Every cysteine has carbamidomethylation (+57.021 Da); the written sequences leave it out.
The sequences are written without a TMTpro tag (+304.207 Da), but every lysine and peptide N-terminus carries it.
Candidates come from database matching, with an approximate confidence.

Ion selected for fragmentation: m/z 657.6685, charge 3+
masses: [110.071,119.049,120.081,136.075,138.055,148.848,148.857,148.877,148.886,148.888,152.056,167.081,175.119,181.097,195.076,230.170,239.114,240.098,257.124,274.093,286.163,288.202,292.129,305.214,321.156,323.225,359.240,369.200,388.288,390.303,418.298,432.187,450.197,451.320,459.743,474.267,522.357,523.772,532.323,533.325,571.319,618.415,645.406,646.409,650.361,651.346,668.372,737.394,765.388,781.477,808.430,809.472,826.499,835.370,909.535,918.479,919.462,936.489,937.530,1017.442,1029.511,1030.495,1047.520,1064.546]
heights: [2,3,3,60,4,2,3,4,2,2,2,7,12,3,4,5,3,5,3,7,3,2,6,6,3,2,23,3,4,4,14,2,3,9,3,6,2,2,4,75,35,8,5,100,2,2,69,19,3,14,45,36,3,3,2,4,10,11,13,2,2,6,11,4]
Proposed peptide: IDLYQQAS[+79.9663]PPDALR - almost certain
PTMs: phosphorylation on S8
Chemical formula: C78[13C]7H137N20[15N]2O29P
Error: +0.1 ppm
Share of listed intensity explained: 80%
Source protein: Protein PRRC2A (Prrc2a, Q7TSC1)
Position in protein: 2107-2120
Residues the ladder does not order: Q6-A7
Fragment ions:
y1 175.12
y2 288.20
y3 359.24
y4 474.27
y5 571.32
y5^2 286.16
y6 668.37
y7 835.37
b1 418.30
b2 533.33
b3 646.41
b4 809.47
b5 937.53
y6-H2O 650.36
y6-NH3 651.35
y7-H3PO4 737.39
y7-H3PO4^2 369.20
y8-H3PO4 808.43
y9-H3PO4 936.49
y9-NH3 1017.44
y10-H3PO4 1064.55
a1 390.30
a3 618.42
a4 781.48
a5 909.54
internal QQ 257.12
internal YQ 292.13
immonium Y 136.08
cleaved tag 305.21

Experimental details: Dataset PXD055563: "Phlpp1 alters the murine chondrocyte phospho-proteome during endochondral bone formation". Organism(s): Mus musculus. Recorded for this sample: material: chondrocytes; extract: phosphopeptide enriched (Fe-NTA); fraction: 09. Proteolytic enzyme: trypsin. Instrument: Orbitrap Fusion Lumos.